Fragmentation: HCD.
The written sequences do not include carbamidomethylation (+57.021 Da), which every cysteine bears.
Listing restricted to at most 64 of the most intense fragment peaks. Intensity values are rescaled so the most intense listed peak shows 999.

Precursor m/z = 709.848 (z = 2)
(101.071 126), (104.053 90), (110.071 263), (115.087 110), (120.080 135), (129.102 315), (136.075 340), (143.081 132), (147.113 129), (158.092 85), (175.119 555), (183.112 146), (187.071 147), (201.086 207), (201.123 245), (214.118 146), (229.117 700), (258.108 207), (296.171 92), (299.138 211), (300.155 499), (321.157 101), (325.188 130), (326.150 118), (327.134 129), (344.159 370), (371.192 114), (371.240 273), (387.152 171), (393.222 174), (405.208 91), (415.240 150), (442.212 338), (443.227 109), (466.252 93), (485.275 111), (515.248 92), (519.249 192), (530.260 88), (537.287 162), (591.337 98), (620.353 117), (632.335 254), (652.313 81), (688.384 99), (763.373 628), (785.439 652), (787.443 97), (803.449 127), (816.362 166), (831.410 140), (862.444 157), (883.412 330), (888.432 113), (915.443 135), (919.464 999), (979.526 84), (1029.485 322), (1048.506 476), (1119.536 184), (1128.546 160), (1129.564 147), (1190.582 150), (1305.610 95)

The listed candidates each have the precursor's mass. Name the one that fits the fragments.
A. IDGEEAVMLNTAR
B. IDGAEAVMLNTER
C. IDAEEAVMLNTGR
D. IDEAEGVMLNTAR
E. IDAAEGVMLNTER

E, IDAAEGVMLNTER. b and y ions matched in the spectrum: 4 for A, 9 for B, 6 for C, 4 for D and 14 for E.

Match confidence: 0.99
Marked peaks:
| m/z | ion |
|---|---|
| 104.053 | imm(M) |
| 115.087 | AA-CO internal |
| 143.081 | AA internal |
| 158.092 | y1-NH3 |
| 175.119 | y1 |
| 187.071 | DA internal |
| 201.086 | AE internal |
| 201.123 | a2 |
| 229.117 | b2 |
| 258.108 | DAA internal |
| 300.155 | b3 |
| 371.192 | b4 |
| 387.152 | DAAE internal |
| 405.208 | y3 |
| 519.249 | y4 |
| 632.335 | y5 |
| 763.373 | y6 |
| 862.444 | y7 |
| 919.464 | y8 |
| 1048.506 | y9 |
| 1119.536 | y10 |
| 1190.582 | y11 |
| 1305.610 | y12 |